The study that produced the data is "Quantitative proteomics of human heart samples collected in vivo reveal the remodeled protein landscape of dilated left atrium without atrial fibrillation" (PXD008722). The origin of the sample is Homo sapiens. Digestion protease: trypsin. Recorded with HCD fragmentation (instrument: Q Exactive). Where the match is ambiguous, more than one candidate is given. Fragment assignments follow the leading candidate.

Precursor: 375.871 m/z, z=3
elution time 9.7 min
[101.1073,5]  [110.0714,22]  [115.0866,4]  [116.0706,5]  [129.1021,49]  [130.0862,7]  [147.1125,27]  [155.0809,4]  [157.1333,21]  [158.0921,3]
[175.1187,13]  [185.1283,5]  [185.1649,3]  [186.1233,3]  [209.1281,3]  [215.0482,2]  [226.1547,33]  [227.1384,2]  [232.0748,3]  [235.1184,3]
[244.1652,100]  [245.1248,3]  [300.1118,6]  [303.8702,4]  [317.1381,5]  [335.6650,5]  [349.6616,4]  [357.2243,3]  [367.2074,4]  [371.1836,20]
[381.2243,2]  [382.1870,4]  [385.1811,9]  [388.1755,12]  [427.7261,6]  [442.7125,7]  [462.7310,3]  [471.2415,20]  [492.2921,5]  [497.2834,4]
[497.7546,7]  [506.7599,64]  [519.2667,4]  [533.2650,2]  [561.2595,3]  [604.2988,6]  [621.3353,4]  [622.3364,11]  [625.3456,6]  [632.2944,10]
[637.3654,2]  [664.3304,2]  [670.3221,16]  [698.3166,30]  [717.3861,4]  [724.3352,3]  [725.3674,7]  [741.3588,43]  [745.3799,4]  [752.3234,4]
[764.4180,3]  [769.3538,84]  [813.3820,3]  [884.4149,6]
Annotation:
244.17 → y2
506.76 → y8++
129.10 → y1-H2O
226.15 → y2-H2O
147.11 → y1
110.07 → imm(H)
157.13 → a2
471.24 → y7++
388.18 → internal AC[Carbamidomethyl]R
130.09 → y1-NH3
625.35 → y5
185.13 → b2
101.11 → imm(K)
745.38 → b6
382.19 → internal PFH
717.39 → a6
561.26 → internal C[Carbamidomethyl]RPF
462.73 → y7-NH3++
764.42 → y6-NH3
381.22 → y3
227.14 → y2-NH3
Likeliest peptide: LAC[Carbamidomethyl]RPFHPK, secure, 99%
Modifications: carbamidomethylation on C3; Elemental formula: C51H80N16O11S; Cleavages seen: 6 of 8; Protein: 3-oxoacyl-[acyl-carrier-protein] synthase, mitochondrial (OXSM, Q9NWU1); Position in protein: 262-270; Neutral mass: 1124.591 Da